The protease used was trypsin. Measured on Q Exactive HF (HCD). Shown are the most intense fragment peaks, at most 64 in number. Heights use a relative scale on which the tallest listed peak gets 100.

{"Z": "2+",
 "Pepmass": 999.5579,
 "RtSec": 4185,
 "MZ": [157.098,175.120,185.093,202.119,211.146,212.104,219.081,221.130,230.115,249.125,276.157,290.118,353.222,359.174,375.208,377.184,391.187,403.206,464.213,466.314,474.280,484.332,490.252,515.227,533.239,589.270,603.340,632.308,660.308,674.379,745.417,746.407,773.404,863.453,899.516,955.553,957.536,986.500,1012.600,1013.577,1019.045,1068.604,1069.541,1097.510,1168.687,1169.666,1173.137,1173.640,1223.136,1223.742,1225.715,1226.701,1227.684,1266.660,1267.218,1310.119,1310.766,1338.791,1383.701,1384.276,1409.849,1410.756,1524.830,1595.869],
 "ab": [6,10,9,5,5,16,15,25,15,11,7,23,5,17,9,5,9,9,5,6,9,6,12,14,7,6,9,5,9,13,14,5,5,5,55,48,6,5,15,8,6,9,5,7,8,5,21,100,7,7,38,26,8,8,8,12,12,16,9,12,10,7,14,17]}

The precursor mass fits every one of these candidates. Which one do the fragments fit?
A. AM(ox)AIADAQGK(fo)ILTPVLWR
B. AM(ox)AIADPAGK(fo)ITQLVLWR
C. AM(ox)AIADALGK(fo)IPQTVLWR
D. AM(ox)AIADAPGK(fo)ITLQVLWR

Answer: C, AM(ox)AIADALGK(fo)IPQTVLWR. Matched fragment ions of the b and y series: 11 for A, 9 for B, 16 for C and 11 for D.

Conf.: probable
Marked peaks: y1 = 175.120, y3 = 474.280, y7 = 899.516, y8 = 1012.600, y9 = 1168.687, y10 = 1225.715, y11 = 1338.791, y12 = 1409.849, y14 = 1595.869, b2 = 219.081, b3 = 290.118, b4 = 403.206, b6 = 589.270, b7 = 660.308, b8 = 773.404, b10 = 986.500, b15 = 1524.830, a4 = 375.208, a7 = 632.308